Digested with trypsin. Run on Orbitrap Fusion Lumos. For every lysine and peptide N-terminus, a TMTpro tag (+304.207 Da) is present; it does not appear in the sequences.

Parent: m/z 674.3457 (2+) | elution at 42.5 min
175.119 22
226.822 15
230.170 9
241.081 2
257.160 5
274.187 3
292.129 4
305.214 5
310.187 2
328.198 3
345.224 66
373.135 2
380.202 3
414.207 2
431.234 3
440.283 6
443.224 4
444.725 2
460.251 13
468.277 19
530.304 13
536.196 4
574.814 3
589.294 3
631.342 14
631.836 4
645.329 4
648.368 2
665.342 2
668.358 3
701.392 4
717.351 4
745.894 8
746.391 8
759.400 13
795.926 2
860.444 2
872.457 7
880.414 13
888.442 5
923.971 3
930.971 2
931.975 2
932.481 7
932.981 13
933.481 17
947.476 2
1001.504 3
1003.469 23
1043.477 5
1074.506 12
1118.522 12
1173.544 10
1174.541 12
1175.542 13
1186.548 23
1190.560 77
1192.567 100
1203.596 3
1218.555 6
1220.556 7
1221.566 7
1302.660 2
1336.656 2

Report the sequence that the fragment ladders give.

Charge 2+ and m/z 674.3457 put the neutral mass of the precursor at 1346.677 Da.

Starting from water plus a proton (19.018), the y series reads from the C-terminus:
y1 175.119: +156.101 = R
y2 274.187: +99.068 = V
y3 345.224: +71.037 = A
y4 460.251: +115.027 = D
y5 589.294: +129.043 = E
y6 717.351: +128.057 = Q
y7 880.414: +163.063 = Y
Delta (MH+ - last y): 467.27 = Y with the terminal +304.21

From a start of one proton (1.007), the b ions read from the N-terminal end:
b1 468.277: +467.270 = Y with the terminal +304.21
b2 631.342: +163.065 = Y
b3 759.400: +128.058 = Q
b4 888.442: +129.042 = E
b5 1003.469: +115.027 = D
b6 1074.506: +71.037 = A
MH+ - H2O - last b ion: 255.17 = possibly R + V

The spectrum is assigned to YYQEDAVR, calculated mass 1346.679 Da.

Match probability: 99%
Fragment matches:
175.12 y1 +R
274.19 y2 +V
345.22 y3 +A
460.25 y4 +D
589.29 y5 +E
717.35 y6 +Q
880.41 y7 +Y
468.28 b1 +Y
631.34 b2 +Y
759.40 b3 +Q
888.44 b4 +E
1003.47 b5 +D
1074.51 b6 +A
257.16 y2-NH3
328.20 y3-NH3
443.22 y4-NH3
440.28 a1
860.44 a4
665.34 prec-H2O^2
373.14 int(QED)
536.20 int(YQED)
305.21 intact tag
Likely also present: RQEVTTEGGLDVAGQR/3 at m/z 674.03, with y4 431.23, y5 530.30, y6 645.33, y9 872.46, y10 1001.50, y12 1203.60, y13 1302.66